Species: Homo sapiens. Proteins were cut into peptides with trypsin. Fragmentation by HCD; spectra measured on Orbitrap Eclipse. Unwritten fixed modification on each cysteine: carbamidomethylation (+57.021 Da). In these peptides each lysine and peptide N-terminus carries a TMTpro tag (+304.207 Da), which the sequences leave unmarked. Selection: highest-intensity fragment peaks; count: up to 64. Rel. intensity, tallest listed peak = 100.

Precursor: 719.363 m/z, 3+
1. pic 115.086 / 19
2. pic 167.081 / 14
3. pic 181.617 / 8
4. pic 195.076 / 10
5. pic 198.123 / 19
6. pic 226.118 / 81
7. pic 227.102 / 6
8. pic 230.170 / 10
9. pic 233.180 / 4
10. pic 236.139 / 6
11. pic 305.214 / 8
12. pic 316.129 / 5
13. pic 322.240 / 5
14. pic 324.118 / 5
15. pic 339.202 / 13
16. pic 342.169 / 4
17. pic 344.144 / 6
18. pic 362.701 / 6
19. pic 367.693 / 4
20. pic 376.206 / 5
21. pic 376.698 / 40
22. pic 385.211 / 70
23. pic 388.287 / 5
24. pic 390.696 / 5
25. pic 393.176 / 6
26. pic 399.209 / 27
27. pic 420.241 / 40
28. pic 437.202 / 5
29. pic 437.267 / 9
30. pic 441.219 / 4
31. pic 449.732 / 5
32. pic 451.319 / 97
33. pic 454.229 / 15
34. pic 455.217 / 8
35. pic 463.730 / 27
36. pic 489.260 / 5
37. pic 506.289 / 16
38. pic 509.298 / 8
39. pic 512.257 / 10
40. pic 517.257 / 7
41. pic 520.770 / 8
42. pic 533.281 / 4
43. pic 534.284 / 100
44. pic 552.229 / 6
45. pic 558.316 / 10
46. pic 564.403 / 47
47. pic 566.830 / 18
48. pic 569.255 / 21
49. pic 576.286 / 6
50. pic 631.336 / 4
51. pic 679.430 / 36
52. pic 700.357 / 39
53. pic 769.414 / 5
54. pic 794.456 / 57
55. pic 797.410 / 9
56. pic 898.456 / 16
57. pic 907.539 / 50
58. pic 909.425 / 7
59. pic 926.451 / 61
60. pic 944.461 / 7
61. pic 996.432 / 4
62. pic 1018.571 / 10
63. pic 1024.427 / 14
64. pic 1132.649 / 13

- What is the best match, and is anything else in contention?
  DNPS(+79.97)PEPQLDDIK
Confidence in the match: confident, 99%
Could also be: -

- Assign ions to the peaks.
  198.123 = internal PQ-CO; 226.118 = internal PQ; 227.102 = internal PE; 305.214 = cleaved tag; 339.202 = internal PQL; 344.144 = internal LDD; 420.241 = b(1)+; 451.319 = y(1)+; 454.229 = internal PQLD; 506.289 = a(2)+; 509.298 = y(6)-H2O++; 517.257 = b(2)-NH3+; 534.284 = b(2)+; 558.316 = y(7)-NH3++; 564.403 = y(2)+; 566.830 = y(7)++; 569.255 = internal PQLDD; 631.336 = b(3)+; 679.430 = y(3)+; 700.357 = b(4)-H3PO4+; 794.456 = y(4)+; 797.410 = b(5)-H3PO4+; 907.539 = y(5)+; 926.451 = b(6)-H3PO4+; 996.432 = a(6)+; 1018.571 = y(6)-NH3+; 1024.427 = b(6)+; 1132.649 = y(7)+